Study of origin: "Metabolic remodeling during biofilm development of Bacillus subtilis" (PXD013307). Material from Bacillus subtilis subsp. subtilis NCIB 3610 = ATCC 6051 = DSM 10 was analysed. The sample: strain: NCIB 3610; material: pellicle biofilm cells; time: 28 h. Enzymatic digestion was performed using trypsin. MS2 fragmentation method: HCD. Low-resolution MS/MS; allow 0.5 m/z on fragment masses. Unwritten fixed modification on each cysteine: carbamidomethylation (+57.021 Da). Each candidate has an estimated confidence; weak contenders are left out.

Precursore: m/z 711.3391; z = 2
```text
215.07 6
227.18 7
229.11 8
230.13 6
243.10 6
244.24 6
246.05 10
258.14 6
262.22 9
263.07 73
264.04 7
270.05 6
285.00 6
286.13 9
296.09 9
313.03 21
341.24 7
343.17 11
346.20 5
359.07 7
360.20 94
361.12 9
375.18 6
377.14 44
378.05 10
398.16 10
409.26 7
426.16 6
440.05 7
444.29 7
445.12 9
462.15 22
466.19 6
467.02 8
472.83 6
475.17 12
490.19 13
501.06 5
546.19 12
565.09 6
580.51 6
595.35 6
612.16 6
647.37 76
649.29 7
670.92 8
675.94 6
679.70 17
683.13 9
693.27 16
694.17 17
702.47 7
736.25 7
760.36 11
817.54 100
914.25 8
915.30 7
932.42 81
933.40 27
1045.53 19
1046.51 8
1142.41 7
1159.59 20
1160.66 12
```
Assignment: DM(ox)NIDGITADGKR
Estimated confidence: 99%
PTMs: oxidation on M2 | Calculated mass: 1420.6616 Da | Matched intensity: 69% | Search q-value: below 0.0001 | Protein match: Aminopeptidase AmpS (ampS, P39762) | Organism: Bacillus subtilis | Residues whose order the peaks leave open: D1-M2, G11-R13
Ion assignments: [(817.54, "y8"), (360.20, "y3"), (932.42, "y9"), (647.37, "y6"), (263.07, "b2"), (377.14, "b3"), (933.40, "y9+i"), (462.15, "a4"), (1159.59, "y11"), (1045.53, "y10"), (490.19, "b4"), (475.17, "y4"), (1160.66, "y11+i"), (546.19, "y5"), (760.36, "y7"), (343.17, "y3-17"), (378.05, "b3+i"), (246.05, "b2-17"), (361.12, "y3+i"), (286.13, "y2-17"), (1046.51, "y10+i"), (702.47, "p-18^2"), (359.07, "b3-18"), (409.26, "y8^2"), (580.51, "y11^2")]